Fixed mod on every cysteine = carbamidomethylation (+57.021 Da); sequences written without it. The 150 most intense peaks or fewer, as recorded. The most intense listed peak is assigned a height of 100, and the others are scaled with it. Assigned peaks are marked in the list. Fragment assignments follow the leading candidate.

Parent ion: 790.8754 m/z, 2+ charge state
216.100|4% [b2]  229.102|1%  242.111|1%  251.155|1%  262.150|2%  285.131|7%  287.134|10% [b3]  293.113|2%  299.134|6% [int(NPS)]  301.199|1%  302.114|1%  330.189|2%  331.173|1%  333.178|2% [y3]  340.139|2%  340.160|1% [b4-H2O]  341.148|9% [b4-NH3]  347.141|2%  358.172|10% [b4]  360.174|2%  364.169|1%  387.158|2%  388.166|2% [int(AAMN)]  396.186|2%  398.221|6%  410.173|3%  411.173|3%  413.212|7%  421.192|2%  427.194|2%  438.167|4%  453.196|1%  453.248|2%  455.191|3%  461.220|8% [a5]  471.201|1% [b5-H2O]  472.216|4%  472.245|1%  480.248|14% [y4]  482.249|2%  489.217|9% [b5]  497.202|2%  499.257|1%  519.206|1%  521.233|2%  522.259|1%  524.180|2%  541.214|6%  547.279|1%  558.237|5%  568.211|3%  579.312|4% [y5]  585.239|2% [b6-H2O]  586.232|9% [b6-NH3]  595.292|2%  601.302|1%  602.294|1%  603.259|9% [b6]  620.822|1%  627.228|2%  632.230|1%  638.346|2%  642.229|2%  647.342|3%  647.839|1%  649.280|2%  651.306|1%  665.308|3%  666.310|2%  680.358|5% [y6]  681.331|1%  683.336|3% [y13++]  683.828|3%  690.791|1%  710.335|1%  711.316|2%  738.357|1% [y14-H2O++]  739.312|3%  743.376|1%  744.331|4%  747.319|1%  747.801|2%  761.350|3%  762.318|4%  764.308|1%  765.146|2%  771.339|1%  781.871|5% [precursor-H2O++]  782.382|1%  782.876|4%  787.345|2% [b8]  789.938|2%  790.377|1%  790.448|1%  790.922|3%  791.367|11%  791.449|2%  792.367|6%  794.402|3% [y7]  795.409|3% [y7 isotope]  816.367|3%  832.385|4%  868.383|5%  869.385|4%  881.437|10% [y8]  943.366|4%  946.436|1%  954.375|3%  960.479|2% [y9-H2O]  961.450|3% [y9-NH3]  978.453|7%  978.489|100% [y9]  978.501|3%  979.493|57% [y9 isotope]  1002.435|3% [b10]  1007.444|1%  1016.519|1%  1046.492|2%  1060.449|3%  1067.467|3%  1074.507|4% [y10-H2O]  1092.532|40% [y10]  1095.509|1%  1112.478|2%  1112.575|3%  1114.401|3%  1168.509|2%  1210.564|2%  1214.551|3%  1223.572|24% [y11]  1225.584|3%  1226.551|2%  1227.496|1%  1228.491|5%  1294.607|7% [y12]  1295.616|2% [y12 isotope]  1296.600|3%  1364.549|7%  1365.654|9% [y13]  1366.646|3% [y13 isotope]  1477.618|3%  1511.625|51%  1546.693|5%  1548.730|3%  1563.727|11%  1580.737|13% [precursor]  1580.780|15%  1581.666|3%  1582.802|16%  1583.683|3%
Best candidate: SQAAMNPSNTVFDAK
Assignment confidence: 99%
Could also be: none found
Formula: C66H105N19O24S | Monoisotopic mass: 1579.7301 Da | Explained intensity: 51% | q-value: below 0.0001 | Measured neutral mass: 1579.736 Da

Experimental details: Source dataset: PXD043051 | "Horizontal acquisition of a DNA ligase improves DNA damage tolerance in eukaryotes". The biological material was derived from Adineta vaga. Experimental condition: material: whole animal soluble protein extract. Peptides were produced with trypsin as the protease. The mass spectrometer used for acquisition was timsTOF Pro.